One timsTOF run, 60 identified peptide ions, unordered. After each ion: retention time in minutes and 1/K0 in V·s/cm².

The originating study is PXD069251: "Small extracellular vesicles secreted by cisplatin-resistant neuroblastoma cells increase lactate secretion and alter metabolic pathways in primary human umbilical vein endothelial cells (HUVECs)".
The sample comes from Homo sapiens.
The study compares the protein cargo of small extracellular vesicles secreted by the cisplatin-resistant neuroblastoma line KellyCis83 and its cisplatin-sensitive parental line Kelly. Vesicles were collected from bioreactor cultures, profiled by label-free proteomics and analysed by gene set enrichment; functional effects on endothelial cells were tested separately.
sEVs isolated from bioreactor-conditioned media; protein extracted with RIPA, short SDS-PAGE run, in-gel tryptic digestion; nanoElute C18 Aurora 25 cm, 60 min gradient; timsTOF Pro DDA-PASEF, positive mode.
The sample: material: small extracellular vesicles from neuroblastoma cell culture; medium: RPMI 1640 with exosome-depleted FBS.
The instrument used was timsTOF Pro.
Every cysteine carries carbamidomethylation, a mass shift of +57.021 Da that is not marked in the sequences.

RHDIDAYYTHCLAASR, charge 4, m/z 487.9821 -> 1/K0 0.817, RT 18.1 min
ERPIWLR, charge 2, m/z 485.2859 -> 1/K0 0.839, RT 21.5 min
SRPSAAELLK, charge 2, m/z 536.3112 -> 1/K0 0.908, RT 16.1 min
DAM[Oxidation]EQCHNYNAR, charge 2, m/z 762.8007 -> 1/K0 0.986, RT 9.0 min
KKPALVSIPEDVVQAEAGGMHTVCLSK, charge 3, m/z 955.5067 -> 1/K0 1.156, RT 38.4 min
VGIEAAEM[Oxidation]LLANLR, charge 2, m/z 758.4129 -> 1/K0 1.100, RT 52.6 min
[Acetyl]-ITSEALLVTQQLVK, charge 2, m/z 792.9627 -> 1/K0 1.129, RT 52.4 min
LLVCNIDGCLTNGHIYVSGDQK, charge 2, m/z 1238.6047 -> 1/K0 1.278, RT 36.8 min
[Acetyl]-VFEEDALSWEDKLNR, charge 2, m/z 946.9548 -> 1/K0 1.149, RT 46.4 min
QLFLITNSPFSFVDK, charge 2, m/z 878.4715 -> 1/K0 1.129, RT 55.0 min
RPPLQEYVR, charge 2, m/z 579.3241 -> 1/K0 0.905, RT 16.2 min
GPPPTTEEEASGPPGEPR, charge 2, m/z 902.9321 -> 1/K0 1.091, RT 16.2 min
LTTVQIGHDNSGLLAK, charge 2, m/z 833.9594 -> 1/K0 1.123, RT 26.2 min
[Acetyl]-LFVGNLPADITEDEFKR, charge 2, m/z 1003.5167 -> 1/K0 1.205, RT 51.1 min
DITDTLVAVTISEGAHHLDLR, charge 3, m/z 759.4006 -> 1/K0 0.992, RT 50.4 min
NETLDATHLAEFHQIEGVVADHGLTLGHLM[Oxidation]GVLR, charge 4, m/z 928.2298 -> 1/K0 1.114, RT 46.9 min
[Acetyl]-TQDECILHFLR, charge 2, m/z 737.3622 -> 1/K0 1.043, RT 41.1 min
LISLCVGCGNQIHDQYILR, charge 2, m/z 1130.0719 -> 1/K0 1.269, RT 37.9 min
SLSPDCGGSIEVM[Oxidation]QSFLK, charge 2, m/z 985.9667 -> 1/K0 1.144, RT 35.8 min
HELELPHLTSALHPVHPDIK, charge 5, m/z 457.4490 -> 1/K0 0.837, RT 30.7 min
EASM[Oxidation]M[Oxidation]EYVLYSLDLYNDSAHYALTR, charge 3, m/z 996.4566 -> 1/K0 1.174, RT 48.4 min
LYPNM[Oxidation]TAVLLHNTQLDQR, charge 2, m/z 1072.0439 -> 1/K0 1.228, RT 31.4 min
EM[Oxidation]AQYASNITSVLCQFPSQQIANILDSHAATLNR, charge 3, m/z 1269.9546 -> 1/K0 1.152, RT 57.2 min
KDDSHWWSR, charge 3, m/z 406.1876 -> 1/K0 0.742, RT 14.5 min
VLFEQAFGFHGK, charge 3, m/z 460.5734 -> 1/K0 0.782, RT 34.7 min
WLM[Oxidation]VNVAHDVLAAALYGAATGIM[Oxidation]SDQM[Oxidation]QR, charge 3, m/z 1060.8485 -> 1/K0 1.271, RT 55.9 min
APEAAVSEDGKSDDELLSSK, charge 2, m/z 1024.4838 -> 1/K0 1.219, RT 21.0 min
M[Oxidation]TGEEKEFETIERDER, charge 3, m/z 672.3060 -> 1/K0 0.896, RT 19.2 min
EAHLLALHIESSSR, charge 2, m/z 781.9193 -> 1/K0 1.080, RT 23.7 min
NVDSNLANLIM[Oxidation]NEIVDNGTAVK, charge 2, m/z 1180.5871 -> 1/K0 1.292, RT 51.2 min
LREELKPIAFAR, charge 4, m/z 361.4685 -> 1/K0 0.729, RT 23.1 min
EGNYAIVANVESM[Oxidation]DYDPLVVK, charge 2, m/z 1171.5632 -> 1/K0 1.252, RT 44.5 min
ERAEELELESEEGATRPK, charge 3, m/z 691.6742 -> 1/K0 0.948, RT 17.9 min
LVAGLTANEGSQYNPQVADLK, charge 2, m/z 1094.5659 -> 1/K0 1.200, RT 33.6 min
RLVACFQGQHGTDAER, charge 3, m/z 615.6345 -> 1/K0 0.837, RT 13.0 min
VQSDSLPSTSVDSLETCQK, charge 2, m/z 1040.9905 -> 1/K0 1.174, RT 27.8 min
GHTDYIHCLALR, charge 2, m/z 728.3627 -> 1/K0 1.032, RT 23.2 min
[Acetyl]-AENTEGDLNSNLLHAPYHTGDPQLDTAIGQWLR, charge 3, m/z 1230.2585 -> 1/K0 1.107, RT 51.7 min
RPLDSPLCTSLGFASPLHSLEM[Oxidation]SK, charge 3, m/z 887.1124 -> 1/K0 1.099, RT 41.2 min
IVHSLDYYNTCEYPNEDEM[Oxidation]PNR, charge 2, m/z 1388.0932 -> 1/K0 1.278, RT 25.8 min
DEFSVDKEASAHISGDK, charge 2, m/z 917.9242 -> 1/K0 1.131, RT 16.9 min
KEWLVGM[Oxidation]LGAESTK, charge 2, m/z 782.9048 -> 1/K0 1.015, RT 27.9 min
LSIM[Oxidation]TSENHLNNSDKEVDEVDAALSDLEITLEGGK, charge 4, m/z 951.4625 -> 1/K0 1.115, RT 55.1 min
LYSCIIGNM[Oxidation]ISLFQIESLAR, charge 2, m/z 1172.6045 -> 1/K0 1.269, RT 56.2 min
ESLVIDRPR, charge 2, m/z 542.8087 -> 1/K0 0.870, RT 16.1 min
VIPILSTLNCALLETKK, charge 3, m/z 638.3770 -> 1/K0 0.906, RT 51.0 min
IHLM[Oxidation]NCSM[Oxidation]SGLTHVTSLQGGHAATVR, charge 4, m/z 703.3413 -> 1/K0 0.950, RT 21.0 min
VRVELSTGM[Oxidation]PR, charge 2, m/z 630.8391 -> 1/K0 0.931, RT 15.3 min
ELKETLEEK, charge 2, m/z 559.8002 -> 1/K0 0.901, RT 13.7 min
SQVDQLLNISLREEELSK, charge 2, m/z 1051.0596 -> 1/K0 1.261, RT 40.9 min
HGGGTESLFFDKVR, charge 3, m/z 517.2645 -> 1/K0 0.846, RT 23.8 min
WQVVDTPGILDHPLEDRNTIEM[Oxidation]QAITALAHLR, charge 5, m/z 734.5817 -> 1/K0 0.995, RT 52.5 min
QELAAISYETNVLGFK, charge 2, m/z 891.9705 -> 1/K0 1.123, RT 45.7 min
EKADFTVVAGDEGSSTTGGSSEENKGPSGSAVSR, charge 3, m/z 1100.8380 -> 1/K0 1.043, RT 19.7 min
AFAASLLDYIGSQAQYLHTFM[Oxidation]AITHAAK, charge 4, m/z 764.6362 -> 1/K0 0.994, RT 57.1 min
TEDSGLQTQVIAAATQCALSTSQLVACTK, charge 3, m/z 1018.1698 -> 1/K0 1.194, RT 53.4 min
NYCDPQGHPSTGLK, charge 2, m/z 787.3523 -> 1/K0 1.019, RT 12.0 min
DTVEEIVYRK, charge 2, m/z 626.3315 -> 1/K0 0.936, RT 22.5 min
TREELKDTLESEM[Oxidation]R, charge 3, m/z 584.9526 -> 1/K0 0.850, RT 14.7 min
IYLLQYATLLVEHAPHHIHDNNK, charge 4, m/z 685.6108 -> 1/K0 0.915, RT 43.9 min